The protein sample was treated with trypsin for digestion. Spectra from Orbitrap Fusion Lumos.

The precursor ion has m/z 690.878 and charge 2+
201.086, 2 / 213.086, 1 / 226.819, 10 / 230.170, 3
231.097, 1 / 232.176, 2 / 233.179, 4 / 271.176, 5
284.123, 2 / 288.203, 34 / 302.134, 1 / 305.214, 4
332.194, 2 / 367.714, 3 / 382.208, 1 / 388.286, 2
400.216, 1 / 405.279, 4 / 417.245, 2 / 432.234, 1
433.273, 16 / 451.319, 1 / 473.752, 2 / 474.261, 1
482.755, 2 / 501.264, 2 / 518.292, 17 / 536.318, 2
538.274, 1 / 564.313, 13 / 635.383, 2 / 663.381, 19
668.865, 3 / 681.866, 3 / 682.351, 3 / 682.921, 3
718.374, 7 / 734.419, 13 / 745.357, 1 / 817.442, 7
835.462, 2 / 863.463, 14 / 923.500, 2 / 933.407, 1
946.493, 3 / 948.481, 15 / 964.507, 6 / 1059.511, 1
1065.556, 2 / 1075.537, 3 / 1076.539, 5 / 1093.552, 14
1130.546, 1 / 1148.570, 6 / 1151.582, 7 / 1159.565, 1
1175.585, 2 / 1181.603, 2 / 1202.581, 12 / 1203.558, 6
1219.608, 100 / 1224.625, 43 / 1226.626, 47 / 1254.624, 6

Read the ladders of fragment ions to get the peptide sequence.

The 2+ precursor at m/z 690.878 corresponds to a neutral mass of 1379.741 Da.

Stepping through the y ions from the C-terminus, beginning from water plus a proton (19.018):
y2 288.203: +269.185 = tentatively L/I + R, order unknown
y3 417.245: +129.042 = E
y4 518.292: +101.047 = T
y6 718.374: +200.082 = tentatively A + E, order unknown
y7 817.442: +99.068 = V
y8 948.481: +131.039 = M
From: last y ion; to: whole peptide (MH+); difference: 432.27 = Q with the terminal +304.21

Reading the b ions from the N-terminus, with a proton (1.007) as the start:
b1 433.273: +432.266 = Q with the terminal +304.21
b2 564.313: +131.040 = M
b3 663.381: +99.068 = V
b4 734.419: +71.038 = A
b5 863.463: +129.044 = E
b6 964.507: +101.044 = T
b7 1093.552: +129.045 = E
What is left from the last b ion to MH+ less water: 269.19 = tentatively L/I + R, order unknown

Putting the steps together: [+304.2071]-QMVAETE[gap 269.185]. This is not a full sequence.

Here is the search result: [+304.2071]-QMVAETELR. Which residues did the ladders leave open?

269.185: LR, 269.185 by calculation
Peptide mass: 1379.740 Da (calculated).

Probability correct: 99%
Explained peaks: 201.086 = internal-AE | 213.086 = internal-ET-H2O | 231.097 = internal-ET | 271.176 = y2-NH3 | 284.123 = internal-AET-H2O | 288.203 = y2 | 302.134 = internal-AET | 305.214 = tag ion | 400.216 = y3-NH3 | 405.279 = a1 | 417.245 = y3 | 433.273 = b1 | 501.264 = y4-NH3 | 518.292 = y4 | 536.318 = a2 | 564.313 = b2 | 635.383 = a3 | 663.381 = b3 | 681.866 = precursor-H2O^2 | 718.374 = y6 | 734.419 = b4 | 817.442 = y7 | 835.462 = a5 | 863.463 = b5 | 946.493 = b6-H2O | 948.481 = y8 | 964.507 = b6 | 1065.556 = a7 | 1075.537 = b7-H2O | 1093.552 = b7